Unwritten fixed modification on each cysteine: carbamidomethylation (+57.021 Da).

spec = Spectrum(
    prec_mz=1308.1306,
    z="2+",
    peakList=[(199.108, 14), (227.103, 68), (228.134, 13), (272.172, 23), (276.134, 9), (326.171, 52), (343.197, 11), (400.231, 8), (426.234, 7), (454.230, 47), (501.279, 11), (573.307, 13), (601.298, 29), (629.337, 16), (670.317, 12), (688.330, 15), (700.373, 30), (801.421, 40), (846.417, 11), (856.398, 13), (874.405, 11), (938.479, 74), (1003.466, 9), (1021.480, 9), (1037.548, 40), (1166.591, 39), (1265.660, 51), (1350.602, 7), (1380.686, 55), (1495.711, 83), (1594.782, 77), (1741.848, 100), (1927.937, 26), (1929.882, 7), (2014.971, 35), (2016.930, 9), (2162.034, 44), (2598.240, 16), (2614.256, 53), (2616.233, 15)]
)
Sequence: PEVQFSWFVDDVEVHTAQTQPR (secure)
Modified residues: none
Formula: C118H171N31O37
Mass error: +0.5 ppm
Cleavages seen: 19 of 21
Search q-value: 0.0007
Cleavage: one end was not made by the enzyme
Peak assignments: 272.172: y2 | 400.231: y3 | 501.279: y4 | 629.337: y5 | 700.373: y6 | 801.421: y7 | 938.479: y8 | 1037.548: y9 | 1166.591: y10 | 1265.660: y11 | 1380.686: y12 | 1495.711: y13 | 1594.782: y14 | 1741.848: y15 | 1927.937: y16 | 2014.971: y17 | 2162.034: y18 | 227.103: b2 | 326.171: b3 | 454.230: b4 | 601.298: b5 | 688.330: b6 | 874.405: b7 | 1021.480: b8 | 1350.602: b11 | 670.317: b6-H2O | 856.398: b7-H2O | 1003.466: b8-H2O | 199.108: a2 | 426.234: a4 | 573.307: a5 | 846.417: a7 | 228.134: int(VQ) | 276.134: int(QF)

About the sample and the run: Species of origin: Mus musculus. Experimental condition: material: testis; genotype: wild type; extract: PDCD5 immunoprecipitate. The digestion used trypsin. The instrument in this experiment was Q Exactive Plus. Where isotope peaks gave a fragment's charge, it was converted to its singly charged m/z.